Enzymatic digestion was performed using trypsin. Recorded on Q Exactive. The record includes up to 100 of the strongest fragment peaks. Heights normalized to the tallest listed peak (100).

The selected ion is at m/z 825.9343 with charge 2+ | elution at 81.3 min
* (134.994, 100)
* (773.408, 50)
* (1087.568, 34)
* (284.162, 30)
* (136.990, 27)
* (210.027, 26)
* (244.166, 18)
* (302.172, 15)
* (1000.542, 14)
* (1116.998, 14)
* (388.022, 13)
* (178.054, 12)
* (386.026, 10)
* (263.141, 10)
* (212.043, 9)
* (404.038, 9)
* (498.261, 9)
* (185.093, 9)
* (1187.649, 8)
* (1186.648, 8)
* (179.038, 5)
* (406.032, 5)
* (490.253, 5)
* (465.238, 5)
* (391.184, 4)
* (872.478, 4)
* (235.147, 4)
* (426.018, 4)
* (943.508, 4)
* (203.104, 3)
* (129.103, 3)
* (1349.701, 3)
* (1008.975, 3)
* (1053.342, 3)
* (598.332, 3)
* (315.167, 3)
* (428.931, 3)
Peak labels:
391.18,y3
490.25,y4
773.41,y7
872.48,y8
943.51,y9
1000.54,y10
1087.57,y11
1186.65,y12
1349.70,y13
203.10,b2
302.17,b3
465.24,b4
129.10,y1-H2O
185.09,b2-H2O
284.16,b3-H2O
315.17,internal-VSGA
498.26,internal-PSVVD
1187.65,y12+i
Sequences that fit:
  TTVYVSGAVPSVVDEK (confident)
Mods: none; Chemical formula: C73H119N17O26; Theoretical neutral mass: 1649.8512 Da; Precursor error: +1.7 ppm; Matched intensity: 43%; Bond coverage: 10 of 15; Observed mass: 1649.854 Da; Order not fixed by the main ion series: P10-V12, D14-K16